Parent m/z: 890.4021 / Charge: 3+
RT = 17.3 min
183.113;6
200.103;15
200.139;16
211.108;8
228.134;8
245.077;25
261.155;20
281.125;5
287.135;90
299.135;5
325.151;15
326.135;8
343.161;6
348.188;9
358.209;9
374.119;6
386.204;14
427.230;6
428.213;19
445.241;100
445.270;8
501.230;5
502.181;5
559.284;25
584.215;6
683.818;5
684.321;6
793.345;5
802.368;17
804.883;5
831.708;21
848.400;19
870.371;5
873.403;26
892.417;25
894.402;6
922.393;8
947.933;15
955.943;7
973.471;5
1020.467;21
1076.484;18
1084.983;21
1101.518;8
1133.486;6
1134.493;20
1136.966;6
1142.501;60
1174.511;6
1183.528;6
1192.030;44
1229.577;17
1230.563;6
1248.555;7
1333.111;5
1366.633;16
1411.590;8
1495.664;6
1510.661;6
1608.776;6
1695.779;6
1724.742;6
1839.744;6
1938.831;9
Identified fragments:
ion	m/z
y(2)	261.16
y(3)	348.19
y(4)	445.24
y(5)	559.28
y(7)	802.37
y(8)	873.40
y(10)	1101.52
y(11)	1229.58
y(12)	1366.63
y(12)(2+)	683.82
y(13)	1495.66
y(14)	1608.78
y(14)(2+)	804.88
y(15)	1695.78
y(15)(2+)	848.40
y(17)(2+)	955.94
y(18)(2+)	1020.47
y(19)(2+)	1084.98
y(20)(2+)	1142.50
y(21)(2+)	1192.03
b(3)	287.14
b(4)	386.20
b(5)	501.23
b(11)	1174.51
y(4)-H2O	427.23
y(4)-NH3	428.21
y(19)-NH3(2+)	1076.48
y(20)-H2O(2+)	1133.49
y(21)-NH3(2+)	1183.53
a(4)	358.21
int(AQ)	200.10
int(QV-CO)	200.14
int(QV)	228.13
int(DE)	245.08
int(NPS-H2O)	281.13
int(NPS)	299.14
int(QVD)	343.16
int(DEE)	374.12
int(DEEQ)	502.18
y(12)(2+) isotope	684.32
Assignment: SAQVDEEQSSLEHQEVANENPSNK [high]
Modifications: none
Elemental formula: C107H169N33O47
Calculated monoisotopic mass: 2668.1849 Da
Precursor error: -0.1 ppm
Intensity explained: 77%
Bond coverage: 17 of 23
Observed mass: 2668.184 Da
Order not shown by the fragments: S1-Q3, Q8-S9, E15-V16, N18-E19, N23-K24

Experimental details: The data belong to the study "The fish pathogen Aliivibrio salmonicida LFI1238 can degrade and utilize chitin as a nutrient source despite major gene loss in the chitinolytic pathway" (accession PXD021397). Sample organism: Aliivibrio salmonicida LFI1238. The study tests whether the fish pathogen Aliivibrio salmonicida LFI1238 can degrade and use chitin despite gene decay in its chitinolytic pathway. Proteomics was done on cultures grown on beta-chitin as the sole carbon source, split into supernatant, cell pellet and substrate-bound fractions, to detect the chitinase and lytic polysaccharide monooxygenases. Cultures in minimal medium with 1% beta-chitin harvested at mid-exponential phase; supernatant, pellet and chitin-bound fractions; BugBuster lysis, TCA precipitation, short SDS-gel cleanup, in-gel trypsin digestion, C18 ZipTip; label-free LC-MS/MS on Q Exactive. Recorded for this sample: strain: LFI1238; medium: minimal medium with 1% beta-chitin as sole carbon source; time: mid-exponential phase. The digest was prepared with trypsin. The fragmentation method was HCD, and the measurements were made on Q Exactive.